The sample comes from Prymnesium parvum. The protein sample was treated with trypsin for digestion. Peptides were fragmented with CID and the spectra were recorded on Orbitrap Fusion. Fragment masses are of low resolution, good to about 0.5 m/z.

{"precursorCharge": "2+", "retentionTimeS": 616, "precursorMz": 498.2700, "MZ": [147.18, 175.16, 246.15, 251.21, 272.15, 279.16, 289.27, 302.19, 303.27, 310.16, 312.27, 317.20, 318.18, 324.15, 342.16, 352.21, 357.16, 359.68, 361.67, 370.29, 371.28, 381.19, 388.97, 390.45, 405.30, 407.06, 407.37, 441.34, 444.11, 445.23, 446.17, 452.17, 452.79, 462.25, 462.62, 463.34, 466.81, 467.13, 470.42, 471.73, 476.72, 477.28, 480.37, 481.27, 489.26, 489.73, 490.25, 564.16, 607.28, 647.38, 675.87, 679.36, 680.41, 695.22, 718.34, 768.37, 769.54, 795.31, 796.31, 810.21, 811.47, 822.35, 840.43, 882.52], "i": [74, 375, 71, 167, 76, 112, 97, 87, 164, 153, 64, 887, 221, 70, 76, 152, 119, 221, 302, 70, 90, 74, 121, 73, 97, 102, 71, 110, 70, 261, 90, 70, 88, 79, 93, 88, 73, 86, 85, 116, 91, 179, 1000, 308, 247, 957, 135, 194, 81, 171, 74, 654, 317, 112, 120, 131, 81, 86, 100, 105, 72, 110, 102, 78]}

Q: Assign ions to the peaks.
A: 175.16 = y1, 246.15 = y2, 317.20 = y3, 489.73 = p-H2O++, 679.36 = b7, 680.41 = b7 iso1, 768.37 = y8, 769.54 = y8 iso1

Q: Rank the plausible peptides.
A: RAPAAPDAAR (prob. 98%)

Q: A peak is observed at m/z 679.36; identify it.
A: Assignment for m/z 679.36: b7, i.e. the first 7 residues (RAPAAPD), charge 1+.

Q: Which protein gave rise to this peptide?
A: WW domain-containing protein (AB1Y20_023144, A0AB34JDW2), residues 994 to 1003.

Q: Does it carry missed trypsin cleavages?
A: The peptide has 1, after R1.

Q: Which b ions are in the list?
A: b7.